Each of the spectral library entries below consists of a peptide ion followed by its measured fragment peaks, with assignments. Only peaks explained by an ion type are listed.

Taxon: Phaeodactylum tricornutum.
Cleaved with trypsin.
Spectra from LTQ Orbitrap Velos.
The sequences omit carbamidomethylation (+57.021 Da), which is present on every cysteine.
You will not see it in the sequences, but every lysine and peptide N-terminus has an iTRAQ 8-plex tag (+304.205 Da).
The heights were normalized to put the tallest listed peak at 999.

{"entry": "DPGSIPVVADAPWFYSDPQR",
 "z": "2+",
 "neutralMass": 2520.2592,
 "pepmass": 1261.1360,
 "peak_list": {"158.093": [19, "y1-NH3"],"169.134": [31, "int(PV-CO)"],"175.119": [135, "y1"],"197.129": [26, "int(PV)"],"224.103": [34, "int(PGS-H2O)"],"226.118": [46, "int(PQ)"],"242.112": [54, "int(PGS)"],"256.145": [20, "int(PW-CO)"],"284.141": [42, "int(PW)"],"286.154": [15, "y2-NH3"],"296.196": [30, "int(PVV)"],"305.214": [14, "whole tag"],"382.216": [27, "y3-H2O"],"383.203": [102, "y3-NH3"],"400.230": [999, "y3"],"420.237": [831, "b1"],"482.263": [35, "int(PVVAD)"],"574.306": [37, "b3"],"633.350": [42, "a4"],"643.333": [55, "b4-H2O"],"661.344": [140, "b4"],"746.434": [44, "a5"],"756.415": [19, "b5-H2O"],"765.366": [16, "y6"],"774.425": [56, "b5"],"796.323": [30, "int(PWFYSD)"],"1195.551": [53, "y9"],"1266.589": [239, "y10"],"1452.638": [21, "y12"],"1747.836": [60, "y15"]}}
Confidence: 0.99

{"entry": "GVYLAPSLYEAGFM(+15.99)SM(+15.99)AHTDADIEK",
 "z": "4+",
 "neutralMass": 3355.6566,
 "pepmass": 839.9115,
 "peak_list": {"136.076": [367, "imm(Y)"],"293.112": [128, "int(YE)"],"404.745": [186, "y4++"],"451.314": [172, "y1"],"461.298": [81, "b2"],"580.356": [142, "y2"],"624.365": [263, "b3"],"661.322": [85, "int(PSLYEA)"],"737.450": [401, "b4"],"769.379": [116, "y11++"],"808.483": [999, "b5"],"842.890": [88, "y12++"],"912.937": [216, "y14-CH4SO++"],"916.429": [118, "y13++"],"944.938": [694, "y14++"],"948.458": [216, "y15-CH4SO++"],"974.557": [183, "b7-H2O"],"980.464": [339, "y15++"],"992.569": [149, "b7"],"1036.483": [101, "y16-NH3++"],"1044.981": [287, "y16++"],"1105.653": [324, "b8"],"1126.510": [333, "y17++"],"1275.089": [231, "b21++"]}}
Confidence: 0.90

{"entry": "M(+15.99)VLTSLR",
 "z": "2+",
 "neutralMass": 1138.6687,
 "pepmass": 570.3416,
 "peak_list": {"112.087": [66, "imm(R-NH3)"],"158.092": [158, "y1-NH3"],"175.119": [716, "y1"],"271.177": [138, "y2-NH3"],"288.203": [75, "y2"],"305.211": [108, "whole tag"],"358.209": [105, "y3-NH3"],"375.235": [125, "y3"],"452.244": [177, "b1"],"459.256": [96, "y4-NH3"],"476.283": [170, "y4"],"487.316": [165, "b2-CH4SO"],"538.342": [999, "p-CH4SO++"],"551.315": [114, "b2"],"589.368": [231, "y5"],"600.404": [83, "b3-CH4SO"],"688.436": [301, "y6"]}}
Confidence: 0.99

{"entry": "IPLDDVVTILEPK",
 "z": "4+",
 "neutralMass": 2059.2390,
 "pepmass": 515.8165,
 "peak_list": {"102.055": [81, "imm(E)"],"183.113": [32, "int(VT-H2O)"],"187.144": [21, "int(TI-CO)"],"201.122": [28, "int(VT)"],"215.139": [48, "int(TI)"],"227.175": [24, "int(IL)"],"243.133": [91, "int(LE)"],"274.687": [697, "y2++"],"305.209": [152, "whole tag"],"326.171": [77, "int(PLD)"],"330.127": [23, "int(DDV)"],"330.203": [25, "y3-H2O++"],"390.300": [53, "a1"],"418.293": [900, "b1"],"441.194": [126, "int(PLDD)"],"451.314": [198, "y1"],"540.266": [84, "int(PLDDV)"],"548.367": [999, "y2"],"628.437": [21, "b3"],"639.333": [74, "int(PLDDVV)"],"659.396": [91, "y9++"],"677.410": [88, "y3"],"790.493": [90, "y4"],"858.484": [201, "b5"],"957.552": [140, "b6"],"1004.628": [33, "y6"],"1056.612": [21, "b7"],"1139.656": [123, "b8-H2O"],"1157.661": [29, "b8"]}}
Confidence: 0.99